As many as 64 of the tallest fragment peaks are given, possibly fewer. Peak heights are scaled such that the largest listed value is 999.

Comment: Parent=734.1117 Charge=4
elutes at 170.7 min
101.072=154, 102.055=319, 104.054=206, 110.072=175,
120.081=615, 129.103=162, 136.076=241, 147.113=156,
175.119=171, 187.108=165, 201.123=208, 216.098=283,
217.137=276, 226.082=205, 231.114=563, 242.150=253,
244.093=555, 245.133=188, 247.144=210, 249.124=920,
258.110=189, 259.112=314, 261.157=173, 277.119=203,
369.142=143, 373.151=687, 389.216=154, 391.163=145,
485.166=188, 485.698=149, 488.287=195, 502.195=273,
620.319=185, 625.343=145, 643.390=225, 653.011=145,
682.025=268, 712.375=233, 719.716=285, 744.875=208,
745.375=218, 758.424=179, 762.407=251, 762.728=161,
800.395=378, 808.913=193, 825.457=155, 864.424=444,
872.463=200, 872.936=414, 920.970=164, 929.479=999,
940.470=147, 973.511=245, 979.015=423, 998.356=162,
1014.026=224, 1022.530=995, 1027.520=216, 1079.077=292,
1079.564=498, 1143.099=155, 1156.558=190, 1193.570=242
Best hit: EFNEEGALSVLQQFK(cam)ESDLSHVQNK
ID confidence: favoured
Also possible: n/a
Observed mass: 2932.418 Da
Peaks accounted for: immonium Q (101.072); a1 (102.055); immonium H (110.072); immonium F (120.081); y1-H2O (129.103); y1 (147.113); internal-SV (187.108); internal-LS (201.123); internal-NE-CO (216.098); internal-NE-H2O (226.082); internal-LQ (242.150); internal-NE (244.093); a2 (249.124); internal-EGA (258.110); b2-H2O (259.112); y2 (261.157); b2 (277.119); b3-H2O (373.151); y3 (389.216); b3 (391.163); y4 (488.287); b4-H2O (502.195); y5 (625.343); y16 3+ (653.011); y17 3+ (682.025); y6 (712.375); y18 3+ (719.716); y12 2+ (744.875); y12 2+ iso1 (745.375); y20 3+ (762.407); y13-NH3 2+ (800.395); y13 2+ (808.913); y7 (825.457); y14-NH3 2+ (864.424); y14 2+ (872.936); y15-NH3 2+ (920.970); y15 2+ (929.479); y16 2+ (979.015); y17-NH3 2+ (1014.026); y17 2+ (1022.530); y9 (1027.520); y18 2+ (1079.077); y20 2+ (1143.099); y10 (1156.558)

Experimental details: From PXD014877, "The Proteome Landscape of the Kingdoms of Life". The sample: organism: Gallus gallus; fraction: high-pH fraction 7. Digestion protease: trypsin. Data were collected with HCD fragmentation on Q Exactive.